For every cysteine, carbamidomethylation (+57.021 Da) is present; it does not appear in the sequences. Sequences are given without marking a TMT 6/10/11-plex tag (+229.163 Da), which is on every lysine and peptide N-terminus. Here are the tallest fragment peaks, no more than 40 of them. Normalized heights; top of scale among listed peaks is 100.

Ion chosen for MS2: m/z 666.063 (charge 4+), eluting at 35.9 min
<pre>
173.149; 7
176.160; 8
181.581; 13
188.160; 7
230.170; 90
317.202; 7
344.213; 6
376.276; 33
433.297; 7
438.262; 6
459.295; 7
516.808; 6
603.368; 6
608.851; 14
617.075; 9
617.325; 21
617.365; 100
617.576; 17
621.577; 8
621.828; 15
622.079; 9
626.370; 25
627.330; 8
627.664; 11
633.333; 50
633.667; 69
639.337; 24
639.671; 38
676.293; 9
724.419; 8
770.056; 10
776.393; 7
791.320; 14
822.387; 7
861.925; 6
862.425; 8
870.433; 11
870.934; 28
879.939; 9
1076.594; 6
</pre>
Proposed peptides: {"NGCDDTKS[Phospho]DDS[Phospho]KDK": "60%", "NGCDDT[Phospho]KSDDS[Phospho]KDK": "30%"}
Protein match: Pre-mRNA-processing factor 6, putative (PF3D7_1110200, Q8IIR0)
Protein positions: 860-873
Organism: Plasmodium falciparum
Observed mass: 2660.223 Da
Fragment annotation under the best match: tag ion = 230.170, b1 = 344.213, y1 = 376.276, y4-H3PO4 2+ = 459.295, y5-H3PO4 2+ = 516.808, b4 = 676.293, b5 = 791.320

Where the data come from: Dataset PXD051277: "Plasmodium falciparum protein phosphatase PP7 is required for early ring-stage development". The sample was obtained from Plasmodium falciparum 3D7. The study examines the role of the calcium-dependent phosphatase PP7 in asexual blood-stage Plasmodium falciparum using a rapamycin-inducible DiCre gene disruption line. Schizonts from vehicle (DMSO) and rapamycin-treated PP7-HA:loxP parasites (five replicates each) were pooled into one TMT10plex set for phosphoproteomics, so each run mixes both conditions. Conditions of this sample: strain: 3D7 DiCre PP7-HA:loxP; material: schizonts (saponin-lysed parasite pellet); medium: RPMI 1640 with Albumax II in human erythrocytes; extract: SMOAC phosphopeptide enrichment, basic reversed-phase fractionation; tmt channels: vehicle (DMSO) vs rapamycin-induced PP7 disruption, 5 each; fraction: fraction 4. Proteins were digested with trypsin. Measured on Orbitrap Eclipse (HCD).